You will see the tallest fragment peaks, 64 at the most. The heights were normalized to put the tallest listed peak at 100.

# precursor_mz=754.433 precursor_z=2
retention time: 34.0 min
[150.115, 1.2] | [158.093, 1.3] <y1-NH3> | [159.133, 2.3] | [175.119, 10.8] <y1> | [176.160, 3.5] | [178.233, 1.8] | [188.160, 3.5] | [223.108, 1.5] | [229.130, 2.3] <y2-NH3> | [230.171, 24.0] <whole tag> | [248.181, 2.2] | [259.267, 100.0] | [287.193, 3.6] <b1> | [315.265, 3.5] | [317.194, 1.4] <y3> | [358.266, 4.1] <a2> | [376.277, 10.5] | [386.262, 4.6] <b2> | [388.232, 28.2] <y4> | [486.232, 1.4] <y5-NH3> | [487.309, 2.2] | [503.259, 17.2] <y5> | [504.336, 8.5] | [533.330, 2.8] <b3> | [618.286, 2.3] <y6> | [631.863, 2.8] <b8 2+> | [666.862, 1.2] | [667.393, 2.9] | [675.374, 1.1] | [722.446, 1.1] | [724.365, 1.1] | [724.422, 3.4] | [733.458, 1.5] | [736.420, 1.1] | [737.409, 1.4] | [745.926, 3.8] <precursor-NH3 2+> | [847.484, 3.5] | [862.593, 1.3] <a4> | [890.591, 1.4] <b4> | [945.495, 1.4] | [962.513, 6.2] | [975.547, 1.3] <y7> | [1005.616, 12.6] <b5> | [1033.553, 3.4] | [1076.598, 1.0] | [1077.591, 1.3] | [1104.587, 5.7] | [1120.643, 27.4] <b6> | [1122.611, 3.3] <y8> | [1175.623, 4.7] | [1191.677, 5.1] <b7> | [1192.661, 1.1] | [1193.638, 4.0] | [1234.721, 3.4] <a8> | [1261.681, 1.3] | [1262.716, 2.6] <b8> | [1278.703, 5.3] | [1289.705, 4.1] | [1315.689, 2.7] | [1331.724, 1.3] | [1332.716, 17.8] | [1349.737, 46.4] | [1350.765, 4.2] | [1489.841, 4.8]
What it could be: {"(+229.16)-GVFK(+229.16)DDAAAR": "confident, 99%"}
Modifications: a TMT 6/10/11-plex tag on the N-terminus and a TMT 6/10/11-plex tag on K4; Molecular formula: C61[13C]8H112N16[15N]2O19; Explained intensity: 38%; Bond coverage: 9 of 9; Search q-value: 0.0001; Organism: Bacillus subtilis; Neutral mass: 1506.851 Da

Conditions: Sample organism: Bacillus subtilis PY79. The sample: strain: PY79; material: mature spores; extract: high pH reversed-phase peptide fraction; fraction: 5. Enzyme: trypsin. Measurements were performed with Orbitrap Fusion as the instrument.